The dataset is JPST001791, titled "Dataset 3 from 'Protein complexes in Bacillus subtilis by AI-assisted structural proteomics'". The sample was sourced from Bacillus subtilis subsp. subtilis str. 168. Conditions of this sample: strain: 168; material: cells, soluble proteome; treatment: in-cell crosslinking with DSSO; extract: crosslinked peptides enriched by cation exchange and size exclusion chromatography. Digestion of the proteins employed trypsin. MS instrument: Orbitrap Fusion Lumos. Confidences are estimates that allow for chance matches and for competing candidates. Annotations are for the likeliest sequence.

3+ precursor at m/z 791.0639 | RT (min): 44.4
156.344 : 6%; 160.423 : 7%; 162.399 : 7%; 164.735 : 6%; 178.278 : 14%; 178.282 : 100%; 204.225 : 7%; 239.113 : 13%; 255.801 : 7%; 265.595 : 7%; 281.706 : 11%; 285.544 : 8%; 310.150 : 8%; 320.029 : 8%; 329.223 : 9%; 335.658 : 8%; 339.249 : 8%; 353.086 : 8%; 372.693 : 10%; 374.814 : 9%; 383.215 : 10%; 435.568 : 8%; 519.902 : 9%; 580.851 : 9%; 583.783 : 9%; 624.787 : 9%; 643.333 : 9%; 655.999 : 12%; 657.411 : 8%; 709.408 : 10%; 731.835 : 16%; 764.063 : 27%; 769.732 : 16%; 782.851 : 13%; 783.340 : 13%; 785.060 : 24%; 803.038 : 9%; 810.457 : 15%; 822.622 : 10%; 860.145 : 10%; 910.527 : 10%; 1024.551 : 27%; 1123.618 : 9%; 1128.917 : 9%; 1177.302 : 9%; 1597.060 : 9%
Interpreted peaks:
mz,ion
383.215,y3+ +AHR
709.408,y6+ +NLV
810.457,y7+ +T
1024.551,y9+ +DV
1123.618,y10+ +V
239.113,b2+ +HT
310.150,b3+ +A
643.333,b6+ +PHV
372.693,b7++ +T
624.787,b11++
731.835,b13++ +VD
769.732,p-CH4SO+++
785.060,p-H2O+++
Putative peptide: HTAPHVTLM(+15.99)DEVDVTNLVAHR - 99%
Mods: oxidation on M9; Formula: C101H163N31O33S; Calculated monoisotopic mass: 2370.1750 Da; Share of listed intensity explained: 31%; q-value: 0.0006; Source protein: Dihydrolipoyllysine-residue acetyltransferase component of pyruvate dehydrogenase complex (pdhC, P21883); Protein positions: 233-253; Observed mass: 2370.170 Da; Order not fixed by the main ion series: H1-T2, P4-V6, L8-E11, N16-V18, A19-R21